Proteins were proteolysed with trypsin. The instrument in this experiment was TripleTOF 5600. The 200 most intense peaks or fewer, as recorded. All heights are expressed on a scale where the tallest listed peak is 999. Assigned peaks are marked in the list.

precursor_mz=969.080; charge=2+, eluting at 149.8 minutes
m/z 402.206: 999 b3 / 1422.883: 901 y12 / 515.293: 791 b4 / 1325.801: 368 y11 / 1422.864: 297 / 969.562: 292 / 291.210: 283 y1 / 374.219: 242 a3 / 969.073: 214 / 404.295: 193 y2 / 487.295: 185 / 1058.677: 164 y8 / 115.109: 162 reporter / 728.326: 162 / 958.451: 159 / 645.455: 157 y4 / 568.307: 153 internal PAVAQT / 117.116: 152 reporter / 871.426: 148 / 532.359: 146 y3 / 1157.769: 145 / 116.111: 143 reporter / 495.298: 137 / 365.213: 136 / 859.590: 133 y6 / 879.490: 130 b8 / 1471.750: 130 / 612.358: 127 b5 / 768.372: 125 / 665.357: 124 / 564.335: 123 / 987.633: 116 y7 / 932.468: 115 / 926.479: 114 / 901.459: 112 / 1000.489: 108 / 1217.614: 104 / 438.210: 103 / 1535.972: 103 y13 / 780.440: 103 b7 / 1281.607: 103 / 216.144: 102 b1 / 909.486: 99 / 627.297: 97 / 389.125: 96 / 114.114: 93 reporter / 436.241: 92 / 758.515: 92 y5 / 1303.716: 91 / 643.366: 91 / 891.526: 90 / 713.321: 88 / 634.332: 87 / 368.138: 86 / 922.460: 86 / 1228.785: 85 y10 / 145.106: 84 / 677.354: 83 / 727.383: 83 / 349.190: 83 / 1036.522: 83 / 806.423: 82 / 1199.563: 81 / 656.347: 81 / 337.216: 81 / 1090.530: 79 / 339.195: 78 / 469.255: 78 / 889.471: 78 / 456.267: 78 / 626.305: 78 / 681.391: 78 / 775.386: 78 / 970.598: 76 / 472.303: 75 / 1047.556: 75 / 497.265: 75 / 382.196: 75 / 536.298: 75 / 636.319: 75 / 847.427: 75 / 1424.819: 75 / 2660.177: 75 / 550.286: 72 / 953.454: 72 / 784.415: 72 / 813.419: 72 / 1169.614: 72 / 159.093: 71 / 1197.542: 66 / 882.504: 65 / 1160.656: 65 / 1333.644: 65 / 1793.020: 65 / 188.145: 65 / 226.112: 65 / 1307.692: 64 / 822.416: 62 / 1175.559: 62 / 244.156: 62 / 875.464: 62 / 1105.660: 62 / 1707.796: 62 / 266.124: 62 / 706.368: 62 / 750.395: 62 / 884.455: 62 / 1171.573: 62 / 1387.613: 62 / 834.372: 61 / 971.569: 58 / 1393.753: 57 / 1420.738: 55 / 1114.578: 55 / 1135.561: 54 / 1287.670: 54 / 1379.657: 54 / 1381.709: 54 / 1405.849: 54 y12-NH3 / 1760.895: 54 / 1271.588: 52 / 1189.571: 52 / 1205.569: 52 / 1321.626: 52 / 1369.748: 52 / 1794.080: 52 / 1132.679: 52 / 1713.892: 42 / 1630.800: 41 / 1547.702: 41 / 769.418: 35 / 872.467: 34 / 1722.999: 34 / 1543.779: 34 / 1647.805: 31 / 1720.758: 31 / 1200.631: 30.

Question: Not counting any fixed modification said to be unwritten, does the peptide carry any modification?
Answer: Yes. Modification entry: an iTRAQ 4-plex tag on the N-terminus and an iTRAQ 4-plex tag on K16.

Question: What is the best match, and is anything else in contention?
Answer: {"[+144.1021]-AGELPPAVAQTLLQLK[+144.1021]": "almost certain"}